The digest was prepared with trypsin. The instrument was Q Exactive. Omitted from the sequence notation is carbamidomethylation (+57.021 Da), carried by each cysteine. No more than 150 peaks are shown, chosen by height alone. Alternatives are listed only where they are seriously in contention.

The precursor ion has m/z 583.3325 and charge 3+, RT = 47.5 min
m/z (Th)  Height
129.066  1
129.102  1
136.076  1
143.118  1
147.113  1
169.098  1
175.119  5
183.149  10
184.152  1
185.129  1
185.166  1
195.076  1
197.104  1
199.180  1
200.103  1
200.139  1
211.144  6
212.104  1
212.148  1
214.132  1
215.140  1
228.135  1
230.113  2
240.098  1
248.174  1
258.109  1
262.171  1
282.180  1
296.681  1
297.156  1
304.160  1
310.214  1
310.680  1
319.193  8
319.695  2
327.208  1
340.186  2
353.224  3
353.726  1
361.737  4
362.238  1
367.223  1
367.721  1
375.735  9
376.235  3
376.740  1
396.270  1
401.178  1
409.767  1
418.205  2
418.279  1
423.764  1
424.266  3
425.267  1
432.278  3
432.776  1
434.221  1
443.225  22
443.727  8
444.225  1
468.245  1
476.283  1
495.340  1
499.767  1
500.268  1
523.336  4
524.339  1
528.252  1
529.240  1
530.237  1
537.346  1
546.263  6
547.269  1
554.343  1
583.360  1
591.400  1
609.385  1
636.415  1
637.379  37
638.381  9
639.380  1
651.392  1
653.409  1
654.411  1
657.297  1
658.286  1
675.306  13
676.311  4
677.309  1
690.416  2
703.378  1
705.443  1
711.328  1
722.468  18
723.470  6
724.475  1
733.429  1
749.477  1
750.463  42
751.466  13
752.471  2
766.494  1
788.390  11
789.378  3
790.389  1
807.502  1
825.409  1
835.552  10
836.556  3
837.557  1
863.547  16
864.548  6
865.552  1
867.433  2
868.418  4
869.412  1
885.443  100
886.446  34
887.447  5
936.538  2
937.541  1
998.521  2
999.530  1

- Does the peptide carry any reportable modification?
  No.

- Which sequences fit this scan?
  GRPIVNLLPLEQNER - confident, 99%

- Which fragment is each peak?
  885.443	y7
750.463	b7
637.379	b6
886.446	y7 13C
443.225	y7^2+
722.468	a7
863.547	b8
751.466	b7 13C
675.306	y5
788.390	y6
183.149	internal PI-CO
835.552	a8
638.381	b6 13C
375.735	b7^2+
443.727	y7^2+ 13C
319.193	b6^2+
546.263	y4
864.548	b8 13C
211.144	internal PI
723.470	a7 13C
887.447	y7 13C2
175.119	y1
523.336	b5
868.418	y7-NH3
676.311	y5 13C
424.266	b4
432.278	b8^2+
836.556	a8 13C
376.235	b7^2+ 13C
319.695	b6^2+ 13C
752.471	b7 13C2
998.521	y8
340.186	internal PLE
230.113	internal EQ-CO
418.205	y3
867.433	y7-H2O
200.139	internal NL-CO
468.245	internal PLEQ
657.297	y5-H2O
499.767	y8^2+
547.269	y4 13C
310.680	b6-NH3^2+
639.380	b6 13C2
999.530	y8 13C
262.171	b5^2+
529.240	y4-NH3
609.385	a6
711.328	internal PLEQNE
367.223	b7-NH3^2+
869.412	y7-NH3 13C
724.475	a7 13C2
423.764	b8-NH3^2+
444.225	y7^2+ 13C2
495.340	a5
432.776	b8^2+ 13C
184.152	internal PI-CO 13C
401.178	y3-NH3
304.160	y2
197.104	b2-NH3
524.339	b5 13C
228.135	internal NL
658.286	y5-NH3
733.429	b7-NH3
537.346	b10^2+
425.267	b4 13C
528.252	y4-H2O
677.309	y5 13C2
367.721	b7-NH3^2+ 13C
865.552	b8 13C2
214.132	b2
530.237	y4-NH3 13C
434.221	y7-H2O^2+
310.214	internal PIV
240.098	internal EQ-H2O
212.148	internal PI 13C
258.109	internal EQ
837.557	a8 13C2
396.270	a4
327.208	internal IVN
376.740	b7^2+ 13C2
500.268	y8^2+ 13C

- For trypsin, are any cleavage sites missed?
  No, none.